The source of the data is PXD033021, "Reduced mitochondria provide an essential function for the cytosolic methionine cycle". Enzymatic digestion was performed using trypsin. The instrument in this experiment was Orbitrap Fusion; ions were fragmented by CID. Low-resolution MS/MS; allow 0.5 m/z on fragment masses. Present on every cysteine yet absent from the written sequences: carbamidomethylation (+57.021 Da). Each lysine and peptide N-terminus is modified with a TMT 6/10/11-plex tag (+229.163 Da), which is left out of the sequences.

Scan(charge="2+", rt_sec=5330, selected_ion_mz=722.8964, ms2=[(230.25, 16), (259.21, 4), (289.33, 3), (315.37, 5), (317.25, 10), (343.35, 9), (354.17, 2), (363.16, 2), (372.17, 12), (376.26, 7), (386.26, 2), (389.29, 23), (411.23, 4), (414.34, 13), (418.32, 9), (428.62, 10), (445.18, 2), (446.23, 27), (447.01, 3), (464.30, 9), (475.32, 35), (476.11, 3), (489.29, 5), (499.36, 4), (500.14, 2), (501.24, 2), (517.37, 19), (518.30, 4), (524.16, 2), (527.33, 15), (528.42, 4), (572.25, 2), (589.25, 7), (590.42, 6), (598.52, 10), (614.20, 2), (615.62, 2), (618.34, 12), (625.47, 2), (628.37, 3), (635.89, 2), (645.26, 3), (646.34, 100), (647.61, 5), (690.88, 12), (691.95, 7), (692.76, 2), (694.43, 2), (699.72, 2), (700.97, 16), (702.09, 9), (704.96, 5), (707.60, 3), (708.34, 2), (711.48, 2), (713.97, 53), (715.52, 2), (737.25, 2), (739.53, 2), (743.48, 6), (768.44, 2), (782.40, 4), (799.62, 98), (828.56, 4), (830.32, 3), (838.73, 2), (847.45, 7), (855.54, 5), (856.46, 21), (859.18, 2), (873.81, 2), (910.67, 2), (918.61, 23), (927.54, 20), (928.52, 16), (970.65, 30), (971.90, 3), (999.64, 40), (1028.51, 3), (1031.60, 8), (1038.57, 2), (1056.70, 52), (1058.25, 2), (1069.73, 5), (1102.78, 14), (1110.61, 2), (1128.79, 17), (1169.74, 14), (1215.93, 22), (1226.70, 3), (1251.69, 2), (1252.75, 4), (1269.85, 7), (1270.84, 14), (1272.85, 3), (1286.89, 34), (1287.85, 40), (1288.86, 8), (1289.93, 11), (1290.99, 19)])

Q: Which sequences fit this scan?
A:
- SEAEPLAELTR (prob. 0.99)

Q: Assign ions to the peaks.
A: 389.29 = y3; 799.62 = y7; 999.64 = y9; 1128.79 = y10; 317.25 = b1; 446.23 = b2; 517.37 = b3; 646.34 = b4; 743.48 = b5; 856.46 = b6; 927.54 = b7; 1056.70 = b8; 1169.74 = b9; 1270.84 = b10; 259.21 = y2-17; 910.67 = y8-18; 1110.61 = y10-18; 499.36 = b3-18; 628.37 = b4-18; 1252.75 = b10-18; 289.33 = a1; 418.32 = a2; 489.29 = a3; 618.34 = a4; 828.56 = a6; 713.97 = p-18^2

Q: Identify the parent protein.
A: 4Fe-4S dicluster domain-containing protein (PAPYR_4505, A0ABQ8UKW8), residues 61 to 71.

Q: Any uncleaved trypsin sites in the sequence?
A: No missed cleavages.

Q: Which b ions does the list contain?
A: b1, b2, b3, b4, b5, b6, b7, b8, b9 and b10.

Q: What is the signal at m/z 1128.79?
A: m/z 1128.79 is assigned as y10, that is, the last 10 residues (EAEPLAELTR), charge 1+.